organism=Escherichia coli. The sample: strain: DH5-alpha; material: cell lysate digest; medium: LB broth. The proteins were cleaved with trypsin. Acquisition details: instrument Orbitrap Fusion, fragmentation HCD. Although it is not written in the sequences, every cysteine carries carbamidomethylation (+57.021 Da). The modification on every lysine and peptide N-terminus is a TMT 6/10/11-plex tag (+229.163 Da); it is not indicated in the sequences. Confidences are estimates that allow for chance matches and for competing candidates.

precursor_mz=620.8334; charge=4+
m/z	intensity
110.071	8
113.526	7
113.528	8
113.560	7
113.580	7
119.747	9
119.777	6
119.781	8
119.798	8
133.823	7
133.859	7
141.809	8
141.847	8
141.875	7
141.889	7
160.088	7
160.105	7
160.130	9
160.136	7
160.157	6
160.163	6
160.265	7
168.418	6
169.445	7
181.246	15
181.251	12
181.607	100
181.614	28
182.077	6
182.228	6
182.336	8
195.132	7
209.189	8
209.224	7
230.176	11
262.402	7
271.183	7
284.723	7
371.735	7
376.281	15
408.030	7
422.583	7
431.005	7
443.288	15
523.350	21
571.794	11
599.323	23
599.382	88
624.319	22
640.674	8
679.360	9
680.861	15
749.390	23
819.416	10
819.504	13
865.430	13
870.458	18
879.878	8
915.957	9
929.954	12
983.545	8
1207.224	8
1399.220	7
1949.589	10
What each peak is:
376.28 → y1
523.35 → y2
624.32 → y9^2
680.86 → y10^2
749.39 → y11^2
443.29 → b2
870.46 → b6
983.55 → b7
929.95 → b15^2
110.07 → H immonium
Ranked matches:
* VNPENSIHLTMAGNEVFK with a sodium ion in place of a proton (+21.982 Da) (unlocalised) - toss-up, 40%
Measured neutral mass: 2479.304 Da